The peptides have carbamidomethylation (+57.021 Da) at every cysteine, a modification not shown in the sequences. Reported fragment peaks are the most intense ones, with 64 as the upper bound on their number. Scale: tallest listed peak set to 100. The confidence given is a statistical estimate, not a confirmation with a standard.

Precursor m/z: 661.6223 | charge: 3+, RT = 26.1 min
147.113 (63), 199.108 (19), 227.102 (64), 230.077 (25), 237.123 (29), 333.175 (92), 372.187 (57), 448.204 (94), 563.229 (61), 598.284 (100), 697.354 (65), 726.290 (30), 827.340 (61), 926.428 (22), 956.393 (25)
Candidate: KGGEPEVNDTETYDN(deam)GEK (confidence 0.98)
PTMs: deamidation on N15
Formula: C81H123N21O37
Precursor error: +3.1 ppm
Share of listed intensity explained: 96%
Bond coverage: 11 of 17
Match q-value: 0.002
Peak assignments:
m/z 147.113: y1
m/z 199.108: internal-EP-28
m/z 227.102: internal-EP
m/z 230.077: internal-ND
m/z 333.175: y3
m/z 372.187: b4
m/z 448.204: y4
m/z 563.229: y5
m/z 598.284: b6
m/z 697.354: b7
m/z 726.290: y6
m/z 827.340: y7
m/z 926.428: b9
m/z 956.393: y8

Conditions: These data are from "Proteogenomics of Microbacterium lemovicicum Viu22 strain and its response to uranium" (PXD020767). The biological material was derived from Microbacterium sp. LEw-1055. Recorded for this sample: strain: Viu22. The enzyme used for digestion was trypsin. The mass spectrometer was Q Exactive HF.